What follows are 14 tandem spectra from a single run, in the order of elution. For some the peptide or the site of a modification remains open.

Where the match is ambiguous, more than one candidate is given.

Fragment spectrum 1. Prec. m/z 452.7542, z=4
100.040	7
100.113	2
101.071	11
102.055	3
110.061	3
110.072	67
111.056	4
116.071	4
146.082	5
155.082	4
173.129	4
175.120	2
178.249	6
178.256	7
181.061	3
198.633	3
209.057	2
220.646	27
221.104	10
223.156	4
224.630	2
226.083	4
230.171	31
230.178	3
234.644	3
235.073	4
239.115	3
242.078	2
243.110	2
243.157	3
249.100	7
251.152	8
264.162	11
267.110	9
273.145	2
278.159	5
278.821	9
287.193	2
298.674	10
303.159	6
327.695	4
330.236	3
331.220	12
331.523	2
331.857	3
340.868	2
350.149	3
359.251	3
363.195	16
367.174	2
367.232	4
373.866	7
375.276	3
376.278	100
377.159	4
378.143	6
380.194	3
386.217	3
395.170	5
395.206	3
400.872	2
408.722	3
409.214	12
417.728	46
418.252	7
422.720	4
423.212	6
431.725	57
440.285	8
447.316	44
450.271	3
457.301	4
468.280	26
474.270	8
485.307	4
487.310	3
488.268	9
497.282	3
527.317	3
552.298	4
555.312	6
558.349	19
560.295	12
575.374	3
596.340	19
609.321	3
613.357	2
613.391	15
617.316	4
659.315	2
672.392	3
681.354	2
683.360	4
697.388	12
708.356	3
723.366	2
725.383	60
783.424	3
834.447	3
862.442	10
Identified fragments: nothing assigned
Likeliest peptide: unidentified
Observed mass: 1806.988 Da

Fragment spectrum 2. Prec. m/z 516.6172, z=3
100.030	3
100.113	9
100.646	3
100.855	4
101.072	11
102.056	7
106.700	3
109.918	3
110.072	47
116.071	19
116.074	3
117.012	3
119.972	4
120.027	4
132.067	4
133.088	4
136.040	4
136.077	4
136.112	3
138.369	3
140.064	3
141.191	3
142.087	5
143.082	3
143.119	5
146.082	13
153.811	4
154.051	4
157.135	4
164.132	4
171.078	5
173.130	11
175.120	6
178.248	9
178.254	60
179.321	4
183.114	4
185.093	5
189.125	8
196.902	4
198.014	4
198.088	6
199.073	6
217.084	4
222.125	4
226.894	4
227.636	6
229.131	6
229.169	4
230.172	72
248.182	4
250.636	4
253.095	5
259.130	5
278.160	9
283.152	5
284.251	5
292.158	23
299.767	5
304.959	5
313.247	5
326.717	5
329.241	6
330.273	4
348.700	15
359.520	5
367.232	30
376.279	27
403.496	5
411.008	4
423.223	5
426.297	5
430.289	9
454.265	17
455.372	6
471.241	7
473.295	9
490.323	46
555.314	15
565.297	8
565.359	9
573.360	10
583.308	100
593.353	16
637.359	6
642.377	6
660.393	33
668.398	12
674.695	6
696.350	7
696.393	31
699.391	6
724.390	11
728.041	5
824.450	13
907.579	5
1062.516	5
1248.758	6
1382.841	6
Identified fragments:
376.279: y(1)+
490.323: y(2)+
637.359: y(3)+
724.390: y(4)+
367.232: b(1)+
454.265: b(2)+
227.636: b(2)++
583.308: b(3)+
292.158: b(3)++
696.393: b(4)+
348.700: b(4)++
824.450: b(5)+
473.295: y(2)-NH3+
573.360: y(3)-CH4SO+
660.393: y(4)-CH4SO+
565.297: b(3)-H2O+
283.152: b(3)-H2O++
555.314: a(3)+
668.398: a(4)+
101.072: Imm-Q
102.056: Imm-E
110.072: Imm-H
230.172: tag ion
Likeliest peptide: [TMT6plex]-HSELQSM[Oxidation]NK[TMT6plex] [confident]
Molecular formula: C59[13C]8H112N16[15N]2O21S
Bond coverage: 8 of 8
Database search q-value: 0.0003
Protein match: Glycoside hydrolase family 18 (Dhaf_4489, B8FWJ2)
Organism: Desulfitobacterium hafniense
Observed mass: 1546.830 Da
Order not fixed by the main ion series: none

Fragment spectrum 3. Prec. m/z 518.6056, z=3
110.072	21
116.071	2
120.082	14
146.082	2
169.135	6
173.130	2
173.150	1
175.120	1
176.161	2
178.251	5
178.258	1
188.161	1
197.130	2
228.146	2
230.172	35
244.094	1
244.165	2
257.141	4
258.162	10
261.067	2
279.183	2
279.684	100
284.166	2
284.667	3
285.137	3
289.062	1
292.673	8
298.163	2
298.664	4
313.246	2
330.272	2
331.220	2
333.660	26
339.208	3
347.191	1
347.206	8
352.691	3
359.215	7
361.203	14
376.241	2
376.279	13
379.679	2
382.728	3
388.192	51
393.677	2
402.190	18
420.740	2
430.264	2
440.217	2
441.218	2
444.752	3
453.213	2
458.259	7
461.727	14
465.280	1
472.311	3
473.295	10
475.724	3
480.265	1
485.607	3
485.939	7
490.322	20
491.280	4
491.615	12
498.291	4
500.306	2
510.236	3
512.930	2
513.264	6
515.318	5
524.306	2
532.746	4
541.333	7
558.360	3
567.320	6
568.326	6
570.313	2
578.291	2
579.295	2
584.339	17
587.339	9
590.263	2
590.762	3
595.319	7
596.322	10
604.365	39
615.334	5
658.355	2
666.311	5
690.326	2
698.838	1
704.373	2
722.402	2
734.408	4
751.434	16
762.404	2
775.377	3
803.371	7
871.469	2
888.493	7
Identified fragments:
376.279: y(1)+
490.322: y(2)+
604.365: y(3)+
751.434: y(4)+
888.493: y(5)+
444.752: y(5)++
359.215: b(1)+
515.318: b(2)+
258.162: b(2)++
666.311: b(3)+
333.660: b(3)++
803.371: b(4)+
402.190: b(4)++
475.724: b(5)++
532.746: b(6)++
472.311: y(2)-H2O+
473.295: y(2)-NH3+
587.339: y(3)-NH3+
734.408: y(4)-NH3+
871.469: y(5)-NH3+
498.291: b(2)-NH3+
393.677: b(4)-NH3++
331.220: a(1)+
775.377: a(4)+
512.930: prec-NH3+++
110.072: Imm-H
120.082: Imm-F
230.172: tag ion
Likeliest peptide: [TMT6plex]-ERC[Trioxidation]HFNNK[TMT6plex] [fairly confident]
Molecular formula: C59[13C]8H106N18[15N]2O20S
Bond coverage: 7 of 7
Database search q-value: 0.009
Protein match: Global transcriptional regulator CodY (codY, B8FRG7)
Organism: Desulfitobacterium hafniense
Observed mass: 1552.795 Da
Order not fixed by the main ion series: none

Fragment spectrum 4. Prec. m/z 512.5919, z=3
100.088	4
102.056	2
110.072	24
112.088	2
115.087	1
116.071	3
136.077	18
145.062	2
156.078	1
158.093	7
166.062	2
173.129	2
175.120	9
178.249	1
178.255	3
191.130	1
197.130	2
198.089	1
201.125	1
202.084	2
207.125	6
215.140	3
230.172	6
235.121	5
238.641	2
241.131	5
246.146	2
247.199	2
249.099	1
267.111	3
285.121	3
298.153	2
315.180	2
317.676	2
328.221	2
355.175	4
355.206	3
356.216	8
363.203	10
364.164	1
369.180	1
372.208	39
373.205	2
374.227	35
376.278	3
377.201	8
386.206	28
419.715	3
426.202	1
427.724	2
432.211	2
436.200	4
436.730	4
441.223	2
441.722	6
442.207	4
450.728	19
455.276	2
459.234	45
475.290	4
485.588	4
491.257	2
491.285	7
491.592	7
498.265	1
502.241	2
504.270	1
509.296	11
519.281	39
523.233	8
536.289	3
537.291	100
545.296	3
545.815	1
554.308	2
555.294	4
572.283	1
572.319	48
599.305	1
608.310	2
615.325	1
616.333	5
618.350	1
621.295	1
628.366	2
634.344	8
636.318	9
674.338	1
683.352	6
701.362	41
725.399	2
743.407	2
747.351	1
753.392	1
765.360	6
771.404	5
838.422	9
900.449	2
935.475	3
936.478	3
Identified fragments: nothing assigned
Likeliest peptide: no confident match
Observed mass: 1534.754 Da

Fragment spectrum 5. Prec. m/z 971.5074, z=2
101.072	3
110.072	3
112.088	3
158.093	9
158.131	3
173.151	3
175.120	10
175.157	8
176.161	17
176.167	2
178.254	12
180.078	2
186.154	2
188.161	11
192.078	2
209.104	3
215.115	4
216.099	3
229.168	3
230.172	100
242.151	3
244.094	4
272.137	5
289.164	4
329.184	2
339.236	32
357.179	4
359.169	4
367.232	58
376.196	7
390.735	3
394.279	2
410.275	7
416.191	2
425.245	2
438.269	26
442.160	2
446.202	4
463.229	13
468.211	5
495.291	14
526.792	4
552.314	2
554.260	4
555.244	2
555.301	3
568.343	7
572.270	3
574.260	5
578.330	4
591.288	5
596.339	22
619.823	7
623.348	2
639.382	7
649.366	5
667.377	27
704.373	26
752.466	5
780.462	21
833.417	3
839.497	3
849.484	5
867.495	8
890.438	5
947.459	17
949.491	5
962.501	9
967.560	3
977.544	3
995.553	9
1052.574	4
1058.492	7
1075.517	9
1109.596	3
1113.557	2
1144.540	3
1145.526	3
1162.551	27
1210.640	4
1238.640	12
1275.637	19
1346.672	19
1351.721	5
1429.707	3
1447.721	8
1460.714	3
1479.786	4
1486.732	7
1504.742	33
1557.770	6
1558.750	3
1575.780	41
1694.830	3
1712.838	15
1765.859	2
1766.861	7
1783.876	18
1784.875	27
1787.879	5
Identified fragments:
175.120: y(1)+
289.164: y(3)+
376.196: y(4)+
463.229: y(5)+
591.288: y(6)+
704.373: y(7)+
833.417: y(8)+
890.438: y(9)+
947.459: y(10)+
1075.517: y(11)+
1162.551: y(12)+
1275.637: y(13)+
1346.672: y(14)+
1447.721: y(15)+
1504.742: y(16)+
1575.780: y(17)+
367.232: b(1)+
438.269: b(2)+
495.291: b(3)+
596.339: b(4)+
667.377: b(5)+
780.462: b(6)+
867.495: b(7)+
995.553: b(8)+
1052.574: b(9)+
526.792: b(9)++
1109.596: b(10)+
555.301: b(10)++
1238.640: b(11)+
619.823: b(11)++
1351.721: b(12)+
1479.786: b(13)+
158.093: y(1)-NH3+
215.115: y(2)-NH3+
272.137: y(3)-NH3+
359.169: y(4)-NH3+
446.202: y(5)-NH3+
574.260: y(6)-NH3+
1058.492: y(11)-NH3+
1144.540: y(12)-H2O+
1145.526: y(12)-NH3+
1429.707: y(15)-H2O+
1486.732: y(16)-H2O+
1557.770: y(17)-H2O+
1558.750: y(17)-NH3+
578.330: b(4)-H2O+
649.366: b(5)-H2O+
849.484: b(7)-H2O+
977.544: b(8)-H2O+
339.236: a(1)+
410.275: a(2)+
568.343: a(4)+
639.382: a(5)+
752.466: a(6)+
839.497: a(7)+
967.560: a(8)+
1210.640: a(11)+
962.501: prec-H2O++
216.099: internal SQ
242.151: internal LQ
244.094: internal GGE
329.184: internal LSQ
357.179: internal GGEL
101.072: Imm-Q
110.072: Imm-H
112.088: Imm-R-NH3
230.172: tag ion
Likeliest peptide: [TMT6plex]-HAGTALSQGGELQSSGGR [confident]
Molecular formula: C76[13C]4H133N26[15N]O29
Bond coverage: 16 of 17
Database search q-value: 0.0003
Protein match: Phosphoribosylamine--glycine ligase (purD, B8FP07)
Organism: Desulfitobacterium hafniense
Observed mass: 1941.000 Da
Order not fixed by the main ion series: none

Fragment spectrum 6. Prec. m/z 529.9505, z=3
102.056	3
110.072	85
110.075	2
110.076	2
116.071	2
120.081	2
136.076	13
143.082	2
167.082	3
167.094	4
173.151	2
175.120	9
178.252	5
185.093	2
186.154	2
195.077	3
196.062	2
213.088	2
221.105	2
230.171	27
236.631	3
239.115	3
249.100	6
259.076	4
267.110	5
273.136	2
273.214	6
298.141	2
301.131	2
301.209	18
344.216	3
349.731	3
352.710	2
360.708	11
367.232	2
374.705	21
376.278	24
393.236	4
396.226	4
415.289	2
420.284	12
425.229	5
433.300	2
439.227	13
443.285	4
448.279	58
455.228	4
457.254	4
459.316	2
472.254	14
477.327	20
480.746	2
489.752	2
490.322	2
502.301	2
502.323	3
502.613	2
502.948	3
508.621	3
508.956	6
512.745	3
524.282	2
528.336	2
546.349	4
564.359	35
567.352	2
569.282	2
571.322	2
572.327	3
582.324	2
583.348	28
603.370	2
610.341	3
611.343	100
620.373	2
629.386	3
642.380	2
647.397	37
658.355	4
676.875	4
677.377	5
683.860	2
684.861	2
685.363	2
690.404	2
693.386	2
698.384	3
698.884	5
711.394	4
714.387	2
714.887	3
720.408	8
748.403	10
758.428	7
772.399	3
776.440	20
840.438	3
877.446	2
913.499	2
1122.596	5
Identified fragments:
376.278: y(1)+
477.327: y(2)+
564.359: y(3)+
711.394: y(4)+
840.438: y(5)+
301.209: b(1)+
448.279: b(2)+
611.343: b(3)+
748.403: b(4)+
374.705: b(4)++
877.446: b(5)+
439.227: b(5)++
512.745: b(6)++
459.316: y(2)-H2O+
546.349: y(3)-H2O+
647.397: y(4)-CH4SO+
693.386: y(4)-H2O+
776.440: y(5)-CH4SO+
913.499: y(6)-CH4SO+
273.214: a(1)+
420.284: a(2)+
583.348: a(3)+
720.408: a(4)+
239.115: internal HE-CO
249.100: internal HE-H2O
267.110: internal HE
273.136: internal YH-CO
301.131: internal YH
102.056: Imm-E
110.072: Imm-H
120.081: Imm-F
136.076: Imm-Y
230.171: tag ion
Likeliest peptide: [TMT6plex]-AFYHEM[Oxidation]STK[TMT6plex] [confident]
Molecular formula: C66[13C]8H112N14[15N]2O20S
Bond coverage: 8 of 8
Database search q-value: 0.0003
Protein match: Glycolate oxidase iron-sulfur subunit (Dhaf_4384, B8FVI7)
Organism: Desulfitobacterium hafniense
Observed mass: 1586.830 Da
Order not fixed by the main ion series: none

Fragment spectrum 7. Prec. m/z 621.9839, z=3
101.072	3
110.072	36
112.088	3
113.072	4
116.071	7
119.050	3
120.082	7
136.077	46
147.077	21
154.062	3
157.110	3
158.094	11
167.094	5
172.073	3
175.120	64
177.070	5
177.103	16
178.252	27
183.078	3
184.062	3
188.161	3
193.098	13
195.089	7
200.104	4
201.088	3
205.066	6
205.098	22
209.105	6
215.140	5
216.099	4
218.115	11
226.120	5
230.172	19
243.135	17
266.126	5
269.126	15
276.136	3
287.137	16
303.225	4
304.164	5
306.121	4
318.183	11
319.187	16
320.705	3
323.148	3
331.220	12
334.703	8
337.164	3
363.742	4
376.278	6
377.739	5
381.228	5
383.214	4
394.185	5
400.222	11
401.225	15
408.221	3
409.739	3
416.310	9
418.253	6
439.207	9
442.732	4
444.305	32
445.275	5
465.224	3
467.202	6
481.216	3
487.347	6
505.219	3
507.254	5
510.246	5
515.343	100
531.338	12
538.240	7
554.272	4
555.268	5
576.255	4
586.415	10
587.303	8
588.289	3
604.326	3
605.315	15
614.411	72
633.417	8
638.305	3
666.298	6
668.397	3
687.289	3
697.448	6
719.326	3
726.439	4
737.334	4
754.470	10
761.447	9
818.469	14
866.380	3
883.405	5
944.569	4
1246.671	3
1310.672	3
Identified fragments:
147.077: y(1)+
218.115: y(2)+
554.272: y(5)+
883.405: y(9)+
331.220: b(1)+
444.305: b(2)+
515.343: b(3)+
614.411: b(4)+
761.447: b(5)+
818.469: b(6)+
1310.672: b(11)+
200.104: y(2)-H2O+
201.088: y(2)-NH3+
269.126: y(5)-NH3++
866.380: y(9)-NH3+
666.298: y(13)-H2O++
697.448: b(5)-CH4SO+
754.470: b(6)-CH4SO+
1246.671: b(11)-CH4SO+
303.225: a(1)+
416.310: a(2)+
487.347: a(3)+
586.415: a(4)+
167.094: internal GH-CO
177.070: internal M[Oxidation]G-CO
195.089: internal GH
205.066: internal M[Oxidation]G
209.105: internal HA
216.099: internal SQ
266.126: internal GHA
323.148: internal QGH
337.164: internal HAQ
394.185: internal QGHA
467.202: internal VM[Oxidation]GY
101.072: Imm-Q
110.072: Imm-H
136.077: Imm-Y
230.172: tag ion
Likeliest peptide: [TMT6plex]-TIAVM[Oxidation]GYGSQGHAQAQ [confident]
Molecular formula: C76[13C]4H127N22[15N]O26S
Bond coverage: 10 of 15
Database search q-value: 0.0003
Protein match: Ketol-acid reductoisomerase (NADP(+)) (ilvC, B8FU98)
Organism: Desulfitobacterium hafniense
Observed mass: 1862.930 Da
Order not fixed by the main ion series: G8-G11, H12-Q14

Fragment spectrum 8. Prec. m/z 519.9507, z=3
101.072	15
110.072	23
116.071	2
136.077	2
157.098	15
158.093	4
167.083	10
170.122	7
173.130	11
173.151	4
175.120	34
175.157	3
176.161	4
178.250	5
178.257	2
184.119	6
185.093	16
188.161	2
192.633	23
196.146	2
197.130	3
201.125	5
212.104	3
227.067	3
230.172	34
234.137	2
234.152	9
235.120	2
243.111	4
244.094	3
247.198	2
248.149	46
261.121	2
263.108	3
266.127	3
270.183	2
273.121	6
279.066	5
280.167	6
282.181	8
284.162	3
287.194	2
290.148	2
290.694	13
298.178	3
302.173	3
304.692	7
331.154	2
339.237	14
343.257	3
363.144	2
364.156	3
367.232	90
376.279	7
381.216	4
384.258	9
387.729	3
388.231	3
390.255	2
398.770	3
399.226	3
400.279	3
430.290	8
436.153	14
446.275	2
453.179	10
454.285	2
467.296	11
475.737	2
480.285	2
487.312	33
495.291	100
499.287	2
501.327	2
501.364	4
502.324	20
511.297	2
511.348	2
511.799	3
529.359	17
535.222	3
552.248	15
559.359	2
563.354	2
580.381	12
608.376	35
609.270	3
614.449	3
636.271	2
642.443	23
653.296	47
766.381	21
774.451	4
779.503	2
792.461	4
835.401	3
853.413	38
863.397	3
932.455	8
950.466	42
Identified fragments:
175.120: y(1)+
290.148: y(2)+
453.179: y(3)+
552.248: y(4)+
653.296: y(5)+
766.381: y(6)+
853.413: y(7)+
950.466: y(8)+
475.737: y(8)++
367.232: b(1)+
184.119: b(1)++
495.291: b(2)+
248.149: b(2)++
608.376: b(3)+
304.692: b(3)++
792.461: b(5)+
158.093: y(1)-NH3+
273.121: y(2)-NH3+
436.153: y(3)-NH3+
535.222: y(4)-NH3+
636.271: y(5)-NH3+
835.401: y(7)-H2O+
932.455: y(8)-H2O+
774.451: b(5)-H2O+
387.729: b(5)-H2O++
339.237: a(1)+
467.296: a(2)+
580.381: a(3)+
157.098: internal PS-CO
167.083: internal PS-H2O
173.130: internal SI-CO
185.093: internal PS
201.125: internal SI
263.108: internal VM[Dioxidation]
279.066: internal M[Dioxidation]D
280.167: internal LPS-H2O
284.162: internal SIT-H2O
298.178: internal LPS
302.173: internal SIT
364.156: internal TVM[Dioxidation]
399.226: internal PSIT
101.072: Imm-Q
110.072: Imm-H
230.172: tag ion
Likeliest peptide: [TMT6plex]-HQLPSITVM[Dioxidation]DR [fairly confident]
Molecular formula: C63[13C]4H113N18[15N]O21S
Bond coverage: 10 of 10
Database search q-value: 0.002
Protein match: Valine--tRNA ligase (valS, B8FVG4)
Organism: Desulfitobacterium hafniense
Observed mass: 1556.830 Da
Order not fixed by the main ion series: none

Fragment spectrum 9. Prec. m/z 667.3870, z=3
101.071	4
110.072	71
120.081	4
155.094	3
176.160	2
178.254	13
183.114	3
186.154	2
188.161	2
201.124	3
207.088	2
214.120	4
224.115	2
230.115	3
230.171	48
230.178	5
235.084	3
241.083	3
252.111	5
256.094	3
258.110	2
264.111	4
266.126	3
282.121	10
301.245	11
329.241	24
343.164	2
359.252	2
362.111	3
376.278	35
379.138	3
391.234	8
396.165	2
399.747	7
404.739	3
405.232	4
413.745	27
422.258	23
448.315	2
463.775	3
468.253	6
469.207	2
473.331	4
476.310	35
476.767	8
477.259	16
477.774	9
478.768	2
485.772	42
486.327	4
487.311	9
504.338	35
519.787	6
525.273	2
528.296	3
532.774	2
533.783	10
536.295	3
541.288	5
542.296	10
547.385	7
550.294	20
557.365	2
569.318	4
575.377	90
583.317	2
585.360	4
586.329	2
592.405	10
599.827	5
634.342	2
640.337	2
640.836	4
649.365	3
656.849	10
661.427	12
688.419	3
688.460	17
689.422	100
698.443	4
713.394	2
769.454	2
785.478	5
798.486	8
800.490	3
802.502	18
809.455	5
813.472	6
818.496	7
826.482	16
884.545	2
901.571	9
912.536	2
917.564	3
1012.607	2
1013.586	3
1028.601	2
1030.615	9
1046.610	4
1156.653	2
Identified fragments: nothing assigned
Likeliest peptide: no peptide assigned
Observed mass: 1999.139 Da

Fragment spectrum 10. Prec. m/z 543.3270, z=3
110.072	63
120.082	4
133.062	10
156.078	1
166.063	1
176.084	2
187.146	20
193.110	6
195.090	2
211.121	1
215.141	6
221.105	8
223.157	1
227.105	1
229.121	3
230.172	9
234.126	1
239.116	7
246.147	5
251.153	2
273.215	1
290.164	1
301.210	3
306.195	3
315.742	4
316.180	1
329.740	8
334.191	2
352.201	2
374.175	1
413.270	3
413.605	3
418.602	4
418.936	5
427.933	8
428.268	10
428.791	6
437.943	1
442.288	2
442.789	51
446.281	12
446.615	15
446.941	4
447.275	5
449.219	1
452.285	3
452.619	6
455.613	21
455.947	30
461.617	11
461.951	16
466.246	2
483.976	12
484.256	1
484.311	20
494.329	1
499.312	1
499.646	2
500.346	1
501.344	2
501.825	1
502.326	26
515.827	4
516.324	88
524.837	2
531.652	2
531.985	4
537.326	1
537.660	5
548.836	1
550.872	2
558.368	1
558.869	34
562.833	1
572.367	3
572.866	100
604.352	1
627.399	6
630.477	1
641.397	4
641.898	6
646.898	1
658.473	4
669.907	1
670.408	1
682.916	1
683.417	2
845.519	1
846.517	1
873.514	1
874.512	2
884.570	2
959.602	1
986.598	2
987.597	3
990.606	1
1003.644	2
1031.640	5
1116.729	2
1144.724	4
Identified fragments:
133.062: y(1)+
246.147: y(2)+
484.256: y(4)+
301.210: b(1)+
658.473: b(2)+
329.740: b(2)++
884.570: b(4)+
442.789: b(4)++
1031.640: b(5)+
516.324: b(5)++
1144.724: b(6)+
572.866: b(6)++
641.397: b(7)++
229.121: y(2)-NH3+
466.246: y(4)-H2O+
682.916: b(8)-H2O++
273.215: a(1)+
630.477: a(2)+
1003.644: a(5)+
1116.729: a(6)+
537.326: prec-H2O+++
187.146: internal TL-CO
211.121: internal HT-CO
215.141: internal TL
221.105: internal HT-H2O
223.157: internal LH-CO
227.105: internal PE
239.116: internal HT
251.153: internal LH
334.191: internal LHT-H2O
352.201: internal LHT
374.175: internal PEF
110.072: Imm-H
120.082: Imm-F
230.172: tag ion
641.898: b(7)++ 13C
683.417: b(8)-H2O++ 13C
Likeliest peptide: [TMT6plex]-AK[TMT6plex]PEFLHTLN [confident]
Molecular formula: C70[13C]8H124N16[15N]2O19
Bond coverage: 8 of 9
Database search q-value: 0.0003
Protein match: Serine--tRNA ligase (serS, B8FXX3)
Organism: Desulfitobacterium hafniense
Observed mass: 1626.959 Da
Order not fixed by the main ion series: P3-E4

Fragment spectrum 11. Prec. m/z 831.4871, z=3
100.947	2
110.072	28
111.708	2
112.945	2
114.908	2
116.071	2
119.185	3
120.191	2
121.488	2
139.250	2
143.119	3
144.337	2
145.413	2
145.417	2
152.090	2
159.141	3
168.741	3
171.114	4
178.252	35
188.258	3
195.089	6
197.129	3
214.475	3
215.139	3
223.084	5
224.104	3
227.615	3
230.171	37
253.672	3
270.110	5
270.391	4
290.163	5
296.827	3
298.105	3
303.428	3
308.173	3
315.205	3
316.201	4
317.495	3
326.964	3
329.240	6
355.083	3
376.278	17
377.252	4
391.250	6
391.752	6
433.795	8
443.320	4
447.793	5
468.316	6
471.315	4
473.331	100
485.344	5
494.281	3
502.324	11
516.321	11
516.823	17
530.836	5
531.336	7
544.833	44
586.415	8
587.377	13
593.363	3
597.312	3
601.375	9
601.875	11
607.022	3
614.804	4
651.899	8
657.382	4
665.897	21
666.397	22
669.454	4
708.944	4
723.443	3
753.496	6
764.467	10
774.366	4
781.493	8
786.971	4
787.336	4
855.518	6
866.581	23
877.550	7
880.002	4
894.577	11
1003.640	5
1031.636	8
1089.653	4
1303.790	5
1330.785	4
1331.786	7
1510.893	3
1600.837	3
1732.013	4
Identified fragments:
376.278: y(1)+
473.331: y(2)+
586.415: y(3)+
329.240: b(1)+
485.344: b(2)+
781.493: b(5)+
391.250: b(5)++
894.577: b(6)+
447.793: b(6)++
1031.636: b(7)+
516.321: b(7)++
544.833: b(8)++
601.375: b(9)++
1330.785: b(10)+
665.897: b(10)++
669.454: y(4)-CH4SO+
855.518: y(6)-CH4SO+
468.316: b(2)-NH3+
764.467: b(5)-NH3+
877.550: b(6)-NH3+
657.382: b(10)-NH3++
753.496: a(5)+
866.581: a(6)+
1003.640: a(7)+
143.119: internal GI-CO
171.114: internal GI
195.089: internal HG
308.173: internal LHG
110.072: Imm-H
230.171: tag ion
391.752: b(5)++ 13C
516.823: b(7)++ 13C
601.875: b(9)++ 13C
666.397: b(10)++ 13C
1331.786: b(10)+ 13C
Likeliest peptide: [TMT6plex]-VRPAQLHGIEIQGEM[Oxidation]IPK[TMT6plex] via the M+2 peak [fairly confident]
Molecular formula: C105[13C]8H190N28[15N]2O30S
Bond coverage: 11 of 17
Protein match: 3-phosphoshikimate 1-carboxyvinyltransferase (aroA, B8G2R0)
Organism: Desulfitobacterium hafniense
Observed mass: 2491.439 Da (M+2 peak)
Order not fixed by the main ion series: P3-Q5, I11-M15

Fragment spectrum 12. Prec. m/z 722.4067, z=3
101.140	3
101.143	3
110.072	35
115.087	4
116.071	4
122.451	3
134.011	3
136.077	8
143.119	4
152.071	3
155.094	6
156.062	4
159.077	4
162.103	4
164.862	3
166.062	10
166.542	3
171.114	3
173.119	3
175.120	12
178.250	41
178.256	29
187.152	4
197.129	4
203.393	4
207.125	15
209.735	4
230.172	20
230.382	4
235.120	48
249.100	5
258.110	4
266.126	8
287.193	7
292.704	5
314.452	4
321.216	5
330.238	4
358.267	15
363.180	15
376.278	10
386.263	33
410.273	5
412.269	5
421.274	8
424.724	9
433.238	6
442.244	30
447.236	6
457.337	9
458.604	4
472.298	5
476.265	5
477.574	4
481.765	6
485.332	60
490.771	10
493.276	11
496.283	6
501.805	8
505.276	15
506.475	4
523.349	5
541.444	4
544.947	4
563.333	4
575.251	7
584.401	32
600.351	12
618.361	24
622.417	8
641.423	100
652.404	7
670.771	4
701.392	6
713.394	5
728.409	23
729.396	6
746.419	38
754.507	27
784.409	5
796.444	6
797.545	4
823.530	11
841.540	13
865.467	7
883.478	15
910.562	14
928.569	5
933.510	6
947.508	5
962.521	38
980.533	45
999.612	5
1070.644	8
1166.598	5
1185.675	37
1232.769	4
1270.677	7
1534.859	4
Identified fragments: nothing assigned
Likeliest peptide: none found
Observed mass: 2164.198 Da

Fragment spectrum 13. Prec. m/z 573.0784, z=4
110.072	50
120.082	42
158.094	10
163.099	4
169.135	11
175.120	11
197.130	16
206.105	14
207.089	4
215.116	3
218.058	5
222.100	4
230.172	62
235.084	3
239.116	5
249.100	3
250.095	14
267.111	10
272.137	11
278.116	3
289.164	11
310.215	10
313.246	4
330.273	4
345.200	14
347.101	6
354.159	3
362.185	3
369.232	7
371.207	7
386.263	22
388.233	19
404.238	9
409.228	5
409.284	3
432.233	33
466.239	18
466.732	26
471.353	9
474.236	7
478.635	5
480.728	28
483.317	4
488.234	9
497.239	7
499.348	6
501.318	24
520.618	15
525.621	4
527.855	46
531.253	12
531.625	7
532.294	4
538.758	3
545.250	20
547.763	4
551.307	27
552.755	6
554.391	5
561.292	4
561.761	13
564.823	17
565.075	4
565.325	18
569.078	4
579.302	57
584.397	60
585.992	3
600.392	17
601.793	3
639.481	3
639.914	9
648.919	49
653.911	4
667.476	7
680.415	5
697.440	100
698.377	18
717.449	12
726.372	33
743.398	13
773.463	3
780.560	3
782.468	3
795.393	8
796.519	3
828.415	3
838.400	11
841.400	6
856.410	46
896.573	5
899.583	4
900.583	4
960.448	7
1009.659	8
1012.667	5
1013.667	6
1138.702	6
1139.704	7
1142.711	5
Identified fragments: nothing assigned
Likeliest peptide: no reliable match
Observed mass: 2288.284 Da

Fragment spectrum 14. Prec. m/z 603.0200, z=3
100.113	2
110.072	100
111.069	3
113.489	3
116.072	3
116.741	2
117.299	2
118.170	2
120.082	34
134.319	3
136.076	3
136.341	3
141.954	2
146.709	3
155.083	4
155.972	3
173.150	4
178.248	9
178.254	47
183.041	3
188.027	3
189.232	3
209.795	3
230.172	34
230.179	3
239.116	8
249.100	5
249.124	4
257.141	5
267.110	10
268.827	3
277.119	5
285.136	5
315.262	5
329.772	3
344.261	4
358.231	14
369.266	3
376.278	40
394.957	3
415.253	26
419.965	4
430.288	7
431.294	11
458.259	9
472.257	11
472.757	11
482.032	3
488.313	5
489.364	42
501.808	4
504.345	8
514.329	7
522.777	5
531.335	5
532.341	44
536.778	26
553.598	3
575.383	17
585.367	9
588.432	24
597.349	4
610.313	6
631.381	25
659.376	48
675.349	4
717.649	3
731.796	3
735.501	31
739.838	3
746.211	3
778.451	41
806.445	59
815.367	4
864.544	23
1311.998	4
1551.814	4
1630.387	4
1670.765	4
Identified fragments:
376.278: y(1)+
489.364: y(2)+
588.432: y(3)+
735.501: y(4)+
864.544: y(5)+
358.231: b(1)+
415.253: b(2)+
659.376: b(4)+
806.445: b(5)+
472.257: b(6)++
536.778: b(7)++
610.313: b(8)++
631.381: a(4)+
778.451: a(5)+
597.349: prec-NH3+++
155.083: internal GP
239.116: internal HE-CO
249.100: internal HE-H2O
249.124: internal EF-CO
257.141: internal FH-CO
267.110: internal HE
277.119: internal EF
285.136: internal FH
110.072: Imm-H
120.082: Imm-F
230.172: tag ion
472.757: b(6)++ 13C
Likeliest peptide: [TMT6plex]-QGPFFHEFVIK[TMT6plex] [confident]
Molecular formula: C83[13C]8H133N17[15N]2O19
Bond coverage: 9 of 10
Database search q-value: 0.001
Protein match: Probable glycine dehydrogenase (decarboxylating) subunit 1 (gcvPA, B8FT31)
Organism: Desulfitobacterium hafniense
Observed mass: 1806.038 Da
Order not fixed by the main ion series: P3-F4

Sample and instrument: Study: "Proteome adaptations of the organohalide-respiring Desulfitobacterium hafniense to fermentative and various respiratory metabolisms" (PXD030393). Sample source (organism): Desulfitobacterium hafniense DCB-2. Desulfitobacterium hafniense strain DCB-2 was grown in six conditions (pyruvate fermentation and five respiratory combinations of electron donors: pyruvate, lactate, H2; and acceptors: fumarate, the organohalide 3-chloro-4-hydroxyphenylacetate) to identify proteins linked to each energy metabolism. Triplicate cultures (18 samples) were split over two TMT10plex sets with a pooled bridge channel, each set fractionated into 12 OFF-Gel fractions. Sample conditions: strain: DCB-2; material: cells; extract: OFF-Gel peptide fraction; fraction: 09. The peptides result from digestion with trypsin. Fragmentation was carried out by HCD, with Orbitrap Fusion Lumos as the instrument.